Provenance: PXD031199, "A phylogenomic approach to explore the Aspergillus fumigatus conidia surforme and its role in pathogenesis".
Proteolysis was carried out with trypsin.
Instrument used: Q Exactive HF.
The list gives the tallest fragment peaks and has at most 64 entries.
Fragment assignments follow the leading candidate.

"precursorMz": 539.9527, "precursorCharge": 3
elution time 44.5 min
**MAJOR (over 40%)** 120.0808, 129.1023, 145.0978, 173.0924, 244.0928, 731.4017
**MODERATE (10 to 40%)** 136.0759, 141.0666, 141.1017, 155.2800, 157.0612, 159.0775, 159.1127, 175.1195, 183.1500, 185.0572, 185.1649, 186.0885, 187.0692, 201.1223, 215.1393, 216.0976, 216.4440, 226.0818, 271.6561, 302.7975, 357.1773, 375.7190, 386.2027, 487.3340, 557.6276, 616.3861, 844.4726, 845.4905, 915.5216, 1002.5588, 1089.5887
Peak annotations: 175.1195 [y1] | 487.3340 [y4] | 616.3861 [y5] | 731.4017 [y6] | 844.4726 [y7] | 915.5216 [y8] | 1002.5588 [y9] | 1089.5887 [y10] | 173.0924 [b2] | 145.0978 [a2] | 357.1773 [internal-NEL]
Shortlist:
  TANELSSALDEKIAR [secure]
Theoretical neutral mass: 1616.8370 Da; Precursor mass error: -0.4 ppm; Share of listed intensity explained: 41%; Bonds covered: 9 of 14; Measured neutral mass: 1616.836 Da